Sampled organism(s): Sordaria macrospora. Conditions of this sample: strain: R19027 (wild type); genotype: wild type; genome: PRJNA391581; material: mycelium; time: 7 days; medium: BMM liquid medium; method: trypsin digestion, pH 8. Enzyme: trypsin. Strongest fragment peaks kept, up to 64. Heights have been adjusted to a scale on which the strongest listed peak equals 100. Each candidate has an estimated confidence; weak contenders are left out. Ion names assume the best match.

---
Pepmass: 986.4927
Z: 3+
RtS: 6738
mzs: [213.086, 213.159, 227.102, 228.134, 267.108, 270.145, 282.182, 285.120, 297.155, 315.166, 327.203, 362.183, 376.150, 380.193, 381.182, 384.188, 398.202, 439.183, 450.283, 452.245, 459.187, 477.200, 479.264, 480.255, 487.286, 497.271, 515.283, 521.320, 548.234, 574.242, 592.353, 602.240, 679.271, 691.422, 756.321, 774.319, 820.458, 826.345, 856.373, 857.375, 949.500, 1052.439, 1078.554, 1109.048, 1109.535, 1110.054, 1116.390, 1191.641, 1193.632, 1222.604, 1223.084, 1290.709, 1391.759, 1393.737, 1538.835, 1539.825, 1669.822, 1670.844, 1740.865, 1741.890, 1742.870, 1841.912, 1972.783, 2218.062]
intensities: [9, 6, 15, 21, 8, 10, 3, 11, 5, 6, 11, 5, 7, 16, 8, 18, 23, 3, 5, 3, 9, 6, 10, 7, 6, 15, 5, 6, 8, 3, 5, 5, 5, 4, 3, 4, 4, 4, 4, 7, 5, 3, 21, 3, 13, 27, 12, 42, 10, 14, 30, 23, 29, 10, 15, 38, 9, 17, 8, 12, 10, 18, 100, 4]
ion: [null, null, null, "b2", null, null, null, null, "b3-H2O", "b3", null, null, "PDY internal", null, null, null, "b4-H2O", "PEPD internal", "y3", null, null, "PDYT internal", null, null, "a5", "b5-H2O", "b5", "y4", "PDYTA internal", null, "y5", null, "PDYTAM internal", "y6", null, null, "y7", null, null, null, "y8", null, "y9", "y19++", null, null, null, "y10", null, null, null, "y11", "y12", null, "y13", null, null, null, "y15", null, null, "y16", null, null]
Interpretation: LNSTVPEPDYTAMFTVIEEEVAAFKR (confidence 99%)
Elemental formula: C133H205N31O43S | Mass error: +1.2 ppm | From protein: adenosine deaminase (SMACR_07514, A0A8S9A2S0) | Residues: 305-330 | Taxon: Sordaria macrospora | Neutral mass: 2956.456 Da | Stretches of unproven order: L1-N2, T4-V5, P6-E7, P8-Y10, A12-M13, F24-R26